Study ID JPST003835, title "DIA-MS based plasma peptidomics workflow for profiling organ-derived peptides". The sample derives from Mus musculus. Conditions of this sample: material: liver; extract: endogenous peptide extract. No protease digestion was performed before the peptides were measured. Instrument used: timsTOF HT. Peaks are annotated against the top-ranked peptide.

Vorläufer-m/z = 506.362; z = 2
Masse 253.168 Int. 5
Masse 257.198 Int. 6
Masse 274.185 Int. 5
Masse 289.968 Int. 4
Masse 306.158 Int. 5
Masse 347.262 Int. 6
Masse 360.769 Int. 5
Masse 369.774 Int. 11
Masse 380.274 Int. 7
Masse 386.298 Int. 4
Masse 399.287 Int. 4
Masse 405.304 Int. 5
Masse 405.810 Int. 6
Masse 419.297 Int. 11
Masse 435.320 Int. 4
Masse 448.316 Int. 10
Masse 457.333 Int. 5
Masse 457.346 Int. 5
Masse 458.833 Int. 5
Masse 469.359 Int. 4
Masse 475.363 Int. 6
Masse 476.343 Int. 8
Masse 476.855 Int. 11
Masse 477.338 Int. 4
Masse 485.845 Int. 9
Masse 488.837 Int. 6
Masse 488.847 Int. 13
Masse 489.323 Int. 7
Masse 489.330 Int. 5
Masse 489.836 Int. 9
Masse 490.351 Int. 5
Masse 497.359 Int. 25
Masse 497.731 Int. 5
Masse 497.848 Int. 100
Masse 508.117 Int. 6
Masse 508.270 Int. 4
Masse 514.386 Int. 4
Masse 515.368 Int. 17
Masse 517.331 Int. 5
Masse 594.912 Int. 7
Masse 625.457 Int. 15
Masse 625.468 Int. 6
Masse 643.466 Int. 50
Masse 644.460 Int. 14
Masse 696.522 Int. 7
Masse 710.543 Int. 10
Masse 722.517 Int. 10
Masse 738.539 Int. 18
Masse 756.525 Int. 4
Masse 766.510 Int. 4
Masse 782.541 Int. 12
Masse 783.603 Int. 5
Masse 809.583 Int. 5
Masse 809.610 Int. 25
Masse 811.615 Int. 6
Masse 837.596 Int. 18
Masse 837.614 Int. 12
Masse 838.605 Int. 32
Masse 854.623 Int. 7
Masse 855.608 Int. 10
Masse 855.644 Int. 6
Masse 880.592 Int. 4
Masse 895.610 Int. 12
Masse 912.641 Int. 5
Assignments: y2 (274.185), y4 (515.368), y5 (643.466), y7 (912.641), b4 (497.359), b5 (625.457), b6 (738.539), b6^2 (369.774), b7 (837.596), b7^2 (419.297), y6-NH3 (782.541), y7-NH3 (895.610), y7-NH3^2 (448.316), b6-H2O^2 (360.769), a6 (710.543), a7 (809.610), prec-NH3^2 (497.848), internal KK (257.198)
Candidate peptides:
1. VIRKKLVR: 0.99
Mods: none; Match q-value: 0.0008; Protein match: Endoplasmin (Hsp90b1, P08113); Protein positions: 459-466; Stretches of unproven order: I2-R3